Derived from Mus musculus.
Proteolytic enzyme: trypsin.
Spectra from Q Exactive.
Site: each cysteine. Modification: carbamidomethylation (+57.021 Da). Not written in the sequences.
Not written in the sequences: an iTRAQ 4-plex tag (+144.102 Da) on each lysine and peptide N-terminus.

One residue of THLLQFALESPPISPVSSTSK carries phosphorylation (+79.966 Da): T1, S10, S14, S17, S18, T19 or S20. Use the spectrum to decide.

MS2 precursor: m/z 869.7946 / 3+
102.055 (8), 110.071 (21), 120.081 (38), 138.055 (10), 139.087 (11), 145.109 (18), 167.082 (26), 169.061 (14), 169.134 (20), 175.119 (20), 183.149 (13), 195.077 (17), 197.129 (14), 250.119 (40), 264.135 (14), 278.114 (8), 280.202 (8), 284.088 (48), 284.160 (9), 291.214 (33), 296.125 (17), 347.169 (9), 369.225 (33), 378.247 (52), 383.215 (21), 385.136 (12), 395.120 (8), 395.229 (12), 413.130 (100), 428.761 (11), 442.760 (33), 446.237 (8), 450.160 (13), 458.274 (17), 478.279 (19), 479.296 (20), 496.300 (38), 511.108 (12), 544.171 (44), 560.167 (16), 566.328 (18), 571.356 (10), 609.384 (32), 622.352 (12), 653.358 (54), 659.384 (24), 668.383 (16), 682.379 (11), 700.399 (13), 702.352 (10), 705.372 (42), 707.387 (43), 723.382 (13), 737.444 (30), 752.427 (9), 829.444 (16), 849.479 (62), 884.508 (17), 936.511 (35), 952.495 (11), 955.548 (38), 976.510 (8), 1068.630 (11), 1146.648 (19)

y11 2+ at 622.352, y8 at 936.511 and y10 at 1146.648 can be explained by S10 but not by S14. Supporting ion data: y5 at 653.358, y7 at 849.479 and y8 at 936.511. Fit: S10, not S17. y5 at 653.358, y7 at 849.479 and y8 at 936.511: consistent with S10, not with S18. The residue carrying it is S10: THLLQFALES(+79.97)PPISPVSSTSK.

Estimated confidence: 99%
Interpreted peaks:
102.055  immonium E
110.071  immonium H
120.081  immonium F
145.109  cleaved tag
169.134  int. PV-CO
197.129  int. PV
284.160  int. SPV
291.214  y1
347.169  int. QFA
369.225  b5 2+
378.247  y2
383.215  b2
395.229  int. PPIS
442.760  b6 2+
478.279  b7 2+
479.296  y3
496.300  b3
566.328  y4
609.384  b4
622.352  y11 2+
653.358  y5
682.379  b11-H3PO4 2+
737.444  b5
752.427  y6
849.479  y7
884.508  b6
936.511  y8
955.548  b7
1068.630  b8
1146.648  y10